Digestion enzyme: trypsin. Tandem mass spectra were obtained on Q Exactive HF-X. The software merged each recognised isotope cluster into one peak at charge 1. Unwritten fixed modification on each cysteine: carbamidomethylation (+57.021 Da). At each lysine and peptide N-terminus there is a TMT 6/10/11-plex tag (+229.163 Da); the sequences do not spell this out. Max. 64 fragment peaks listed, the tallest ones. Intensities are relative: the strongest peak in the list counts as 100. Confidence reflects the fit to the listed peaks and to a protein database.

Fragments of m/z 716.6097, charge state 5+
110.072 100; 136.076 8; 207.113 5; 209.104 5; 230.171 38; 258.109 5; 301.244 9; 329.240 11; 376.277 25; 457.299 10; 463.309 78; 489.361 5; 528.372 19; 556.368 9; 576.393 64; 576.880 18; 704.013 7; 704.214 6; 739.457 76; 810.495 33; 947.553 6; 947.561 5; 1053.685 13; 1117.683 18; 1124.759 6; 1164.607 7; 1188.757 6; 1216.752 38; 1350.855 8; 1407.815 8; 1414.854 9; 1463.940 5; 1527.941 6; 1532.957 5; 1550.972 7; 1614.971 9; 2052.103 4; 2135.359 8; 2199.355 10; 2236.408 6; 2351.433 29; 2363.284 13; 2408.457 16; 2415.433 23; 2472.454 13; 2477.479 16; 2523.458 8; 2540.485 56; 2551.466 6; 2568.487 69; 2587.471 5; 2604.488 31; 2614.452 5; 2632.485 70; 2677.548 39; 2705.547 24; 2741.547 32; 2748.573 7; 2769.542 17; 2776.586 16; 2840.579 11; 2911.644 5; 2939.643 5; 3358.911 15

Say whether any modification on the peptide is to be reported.
Yes. To report: oxidation on M4.

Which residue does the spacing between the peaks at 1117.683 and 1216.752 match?
The observed gap, 99.069, agrees with the residue mass of valine (V), 99.068.

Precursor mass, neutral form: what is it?
3578.012 Da = 5 × (m/z − 1.00728).

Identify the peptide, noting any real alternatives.
VQVM[Oxidation]GKVPTISINKTDGCHAYLSK (prob. 99%)

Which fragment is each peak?
110.072 [immonium H], 136.076 [immonium Y], 209.104 [internal-HA], 230.171 [whole tag], 301.244 [a1], 329.240 [b1], 376.277 [y1], 457.299 [b2], 463.309 [y2], 528.372 [a3], 556.368 [b3], 576.393 [y3], 739.457 [y4], 810.495 [y5], 947.553 [y6], 1053.685 [b6-CH4SO], 1117.683 [b6], 1164.607 [y8], 1188.757 [a7], 1216.752 [b7], 1350.855 [b9-CH4SO], 1414.854 [b9], 1463.940 [b10-CH4SO], 1527.941 [b10], 1550.972 [b11-CH4SO], 1614.971 [b11], 2052.103 [y14], 2135.359 [b14-CH4SO], 2199.355 [b14], 2236.408 [b15-CH4SO], 2351.433 [b16-CH4SO], 2363.284 [y17], 2408.457 [b17-CH4SO], 2415.433 [b16], 2472.454 [b17], 2568.487 [b18-CH4SO], 2604.488 [a18], 2614.452 [b18-H2O], 2632.485 [b18], 2705.547 [b19-CH4SO], 2741.547 [a19], 2769.542 [b19], 2776.586 [b20-CH4SO], 2840.579 [b20], 2939.643 [b21-CH4SO]

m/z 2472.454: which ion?
Ion b17 is the peak at m/z 2472.454: the first 17 residues (VQVMGKVPTISINKTDG), charge 1+.

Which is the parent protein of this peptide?
Adenylyl cyclase-associated protein 1 (CAP1, Q01518), residues 399 to 422.

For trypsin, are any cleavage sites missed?
2 missed, following K6 and K14.